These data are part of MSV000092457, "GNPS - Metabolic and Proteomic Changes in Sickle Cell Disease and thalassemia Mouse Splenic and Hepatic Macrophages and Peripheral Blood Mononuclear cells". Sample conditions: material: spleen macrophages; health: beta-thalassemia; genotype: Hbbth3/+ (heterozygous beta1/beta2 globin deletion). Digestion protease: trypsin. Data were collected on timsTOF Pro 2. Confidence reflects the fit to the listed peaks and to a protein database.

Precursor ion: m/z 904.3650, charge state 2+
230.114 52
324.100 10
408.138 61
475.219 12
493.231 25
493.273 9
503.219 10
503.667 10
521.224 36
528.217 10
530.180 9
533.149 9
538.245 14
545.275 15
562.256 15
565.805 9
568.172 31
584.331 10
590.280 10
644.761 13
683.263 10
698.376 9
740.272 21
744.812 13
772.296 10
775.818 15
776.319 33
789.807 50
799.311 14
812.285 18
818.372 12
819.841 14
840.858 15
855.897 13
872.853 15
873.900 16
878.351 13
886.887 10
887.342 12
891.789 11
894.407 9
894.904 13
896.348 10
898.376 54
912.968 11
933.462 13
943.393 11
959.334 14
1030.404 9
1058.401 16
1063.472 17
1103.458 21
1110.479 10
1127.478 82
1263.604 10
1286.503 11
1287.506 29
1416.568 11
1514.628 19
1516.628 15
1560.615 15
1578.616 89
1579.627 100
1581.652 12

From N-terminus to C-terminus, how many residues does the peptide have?
Length: 15 residues.

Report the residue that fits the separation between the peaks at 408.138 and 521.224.
That is a gap of 113.086, so it matches leucine or isoleucine (L/I) (residue mass 113.084).

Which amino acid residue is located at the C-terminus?
Asparagine, N.

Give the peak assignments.
* 230.114 = y2+ +PN
* 943.393 = y8+
* 1127.478 = y10+ +PS
* 1287.506 = y11+ +C[+57.0215]
* 408.138 = b3+ +YED
* 521.224 = b4+ +I
* 740.272 = b12++
* 1578.616 = b13+ +V
* 789.807 = b13++
* 1063.472 = y10-CH4SO+
* 503.219 = b4-H2O+
* 1514.628 = b13-CH4SO+
* 1560.615 = b13-H2O+
* 493.231 = a4+
* 1579.627 = b13+ M+1

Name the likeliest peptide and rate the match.
YEDIC[+57.0215]PSTHNM[+15.9949]DVPN
Confidence in the match: high, 98%
Could also be: none found

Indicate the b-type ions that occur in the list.
b3, b4, b12 and b13.